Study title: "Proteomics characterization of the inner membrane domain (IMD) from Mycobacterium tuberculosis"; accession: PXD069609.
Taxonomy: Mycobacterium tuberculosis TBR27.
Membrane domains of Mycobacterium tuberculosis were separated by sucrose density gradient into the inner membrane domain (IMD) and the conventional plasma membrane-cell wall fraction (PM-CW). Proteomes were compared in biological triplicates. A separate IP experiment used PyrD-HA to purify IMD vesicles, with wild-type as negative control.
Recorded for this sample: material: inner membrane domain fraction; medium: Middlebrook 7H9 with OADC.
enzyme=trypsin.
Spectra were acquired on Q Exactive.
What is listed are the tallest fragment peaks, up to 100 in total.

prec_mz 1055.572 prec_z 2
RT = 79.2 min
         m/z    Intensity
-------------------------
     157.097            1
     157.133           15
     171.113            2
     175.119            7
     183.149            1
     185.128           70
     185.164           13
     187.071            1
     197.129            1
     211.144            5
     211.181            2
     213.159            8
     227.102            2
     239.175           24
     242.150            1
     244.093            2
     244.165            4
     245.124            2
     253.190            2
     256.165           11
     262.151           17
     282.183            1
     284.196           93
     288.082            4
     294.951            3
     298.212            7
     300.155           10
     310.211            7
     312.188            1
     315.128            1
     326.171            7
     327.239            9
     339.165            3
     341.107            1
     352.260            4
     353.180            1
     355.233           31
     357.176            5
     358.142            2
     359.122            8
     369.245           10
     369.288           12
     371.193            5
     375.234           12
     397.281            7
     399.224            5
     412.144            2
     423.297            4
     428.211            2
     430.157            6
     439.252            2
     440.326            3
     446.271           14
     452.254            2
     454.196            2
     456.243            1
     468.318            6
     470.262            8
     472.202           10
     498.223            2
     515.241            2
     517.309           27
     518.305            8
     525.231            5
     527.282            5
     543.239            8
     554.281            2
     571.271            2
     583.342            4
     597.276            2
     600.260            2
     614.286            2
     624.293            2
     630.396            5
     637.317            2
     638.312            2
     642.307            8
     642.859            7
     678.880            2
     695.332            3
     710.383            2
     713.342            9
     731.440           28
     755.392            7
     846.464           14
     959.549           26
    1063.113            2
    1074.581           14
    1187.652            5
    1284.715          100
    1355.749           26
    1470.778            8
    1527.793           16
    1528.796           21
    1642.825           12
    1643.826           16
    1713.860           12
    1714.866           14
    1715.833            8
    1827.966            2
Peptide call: IAVIADGDAPLDLDTIAALSR (99%)
Molecular formula: C92H156N24O32; Share of listed intensity explained: 80%; Bond coverage: 19 of 20; Source protein: Ribosome maturation factor RimP (rimP, P9WH17); Residues: 40-60; Species: Mycobacterium tuberculosis; Observed mass: 2109.129 Da; Residues the ladder does not order: I1-A2
Ion assignments:
1284.715 y12
284.196 b3
185.128 b2
355.233 int(AVIA)
731.440 y7
517.309 y5
1355.749 y13
959.549 y9
1528.796 y15 13C
262.151 y2
1643.826 y16 13C
1527.793 y15
157.133 a2
1074.581 y10
1714.866 y17 13C
846.464 y8
446.271 y4
185.164 int(VI-28)
1713.860 y17
375.234 y3
369.288 a4
1642.825 y16
256.165 int(IAA)
300.155 int(IAD)
369.245 int(IAAL)
359.122 int(ADGD)
518.305 y5 13C
1470.778 y14
213.159 int(VI)
326.171 int(PLD)
397.281 b4
175.119 y1
642.859 y12^2+
755.392 b8
468.318 b5
357.176 int(IADG)
399.224 int(VIAD)
211.144 int(PL)
630.396 y6
1187.652 y11
288.082 int(DGD)
583.342 b6
440.326 a5
554.281 int(PLDLD)
171.113 int(AV)
439.252 int(PLDL)
245.124 y2-17
244.093 int(ADG)
183.149 int(PL-28)
282.183 int(APL)
187.071 int(AD)